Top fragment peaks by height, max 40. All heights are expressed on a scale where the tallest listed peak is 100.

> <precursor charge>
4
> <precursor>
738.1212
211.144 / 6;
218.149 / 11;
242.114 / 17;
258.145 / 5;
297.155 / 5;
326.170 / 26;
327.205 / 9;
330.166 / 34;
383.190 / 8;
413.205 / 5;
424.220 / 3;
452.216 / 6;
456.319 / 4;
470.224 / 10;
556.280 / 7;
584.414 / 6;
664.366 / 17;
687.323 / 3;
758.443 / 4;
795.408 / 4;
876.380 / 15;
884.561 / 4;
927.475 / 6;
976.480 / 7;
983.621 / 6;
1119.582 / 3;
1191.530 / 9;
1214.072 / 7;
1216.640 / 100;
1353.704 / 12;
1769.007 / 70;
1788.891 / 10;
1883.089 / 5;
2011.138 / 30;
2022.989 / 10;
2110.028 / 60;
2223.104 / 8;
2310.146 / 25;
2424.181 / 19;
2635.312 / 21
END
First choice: GISGPLDSISAYC(+57.02)FKHPPVQMPYSVAK (99%)
Mods: carbamidomethylation on C13 | Monoisotopic mass: 2948.4565 Da | Precursor mass error: -0.3 ppm | Matched intensity: 59% | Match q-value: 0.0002 | Taxon: Nitrososphaera viennensis | Neutral mass: 2948.456 Da
Fragment matches: 218.149 (y2), 664.366 (y6), 795.408 (y7), 1119.582 (y10), 1216.640 (y11), 1353.704 (y12), 1788.891 (y15), 976.480 (y16^2), 2022.989 (y17), 2110.028 (y18), 2223.104 (y19), 2310.146 (y20), 2635.312 (y23), 258.145 (b3), 927.475 (b10), 297.155 (b4-H2O), 211.144 (internal PL), 242.114 (internal SGP), 326.170 (internal PLD), 383.190 (internal GPLD), 413.205 (internal PLDS)

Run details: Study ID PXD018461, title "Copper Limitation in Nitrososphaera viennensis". Sample origin: Nitrososphaera viennensis EN76. Proteins were proteolysed with trypsin. Instrument | Q Exactive Plus. Processing: isotope clusters collapsed and converted to charge 1; other peaks left as measured.